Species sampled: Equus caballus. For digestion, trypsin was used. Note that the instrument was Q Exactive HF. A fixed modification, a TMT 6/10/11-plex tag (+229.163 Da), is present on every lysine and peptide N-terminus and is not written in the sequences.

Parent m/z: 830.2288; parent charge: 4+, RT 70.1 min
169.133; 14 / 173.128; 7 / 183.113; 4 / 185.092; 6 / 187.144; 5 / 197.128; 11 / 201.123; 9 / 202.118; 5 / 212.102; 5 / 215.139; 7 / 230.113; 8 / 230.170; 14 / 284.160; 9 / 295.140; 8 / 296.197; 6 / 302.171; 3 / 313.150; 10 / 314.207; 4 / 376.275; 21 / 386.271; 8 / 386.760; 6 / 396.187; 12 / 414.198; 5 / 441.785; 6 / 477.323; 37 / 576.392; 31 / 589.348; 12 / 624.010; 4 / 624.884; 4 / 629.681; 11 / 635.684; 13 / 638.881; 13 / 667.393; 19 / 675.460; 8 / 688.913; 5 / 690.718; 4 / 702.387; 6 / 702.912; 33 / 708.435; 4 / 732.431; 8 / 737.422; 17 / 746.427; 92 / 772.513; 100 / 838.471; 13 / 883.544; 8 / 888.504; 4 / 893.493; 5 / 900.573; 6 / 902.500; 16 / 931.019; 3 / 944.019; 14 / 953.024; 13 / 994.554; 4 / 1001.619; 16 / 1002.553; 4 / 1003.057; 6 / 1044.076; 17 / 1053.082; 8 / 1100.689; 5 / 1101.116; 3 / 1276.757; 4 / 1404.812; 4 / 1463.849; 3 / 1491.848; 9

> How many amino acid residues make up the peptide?
29 residues in total.

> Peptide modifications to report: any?
Modifications to report: none.

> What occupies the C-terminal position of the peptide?
Lysine, symbol K.

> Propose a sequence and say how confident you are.
RPGPAPGLTTVGASPSQTVTLVTQPVVTK
Est. probability: 0.99

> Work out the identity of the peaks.
y1 376.275
y2 477.323
y3 576.392
y4 675.460
y5 772.513
y5++ 386.760
y6 900.573
y7 1001.619
y8 1100.689
b1 386.271
b5 708.435
b10++ 589.348
b11 1276.757
b11++ 638.881
b12++ 667.393
b13 1404.812
b13++ 702.912
b14 1491.848
b14++ 746.427
b16++ 838.471
b17++ 902.500
b18++ 953.024
b19++ 1002.553
b20++ 1053.082
y6-NH3 883.544
y6-H2O++ 441.785
b14-H2O++ 737.422
b17-H2O++ 893.493
b18-H2O++ 944.019
b20-H2O++ 1044.076
b21-NH3++ 1101.116
a14 1463.849
internal PV-CO 169.133
internal TV-CO 173.128
internal TV-H2O 183.113
internal SP 185.092
internal LT-CO 187.144
internal PV 197.128
internal TV 201.123
internal QT-CO 202.118
internal QT-H2O 212.102
internal LT 215.139
internal QT 230.113
internal TTV-H2O 284.160
internal PSQ-H2O 295.140
internal PVV 296.197
internal TTV 302.171
internal PSQ 313.150
internal VTL 314.207
internal PSQT 414.198
tag ion 230.170
b19++ iso1 1003.057

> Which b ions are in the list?
b1, b5, b10, b11, b12, b13, b14, b16, b17, b18, b19 and b20.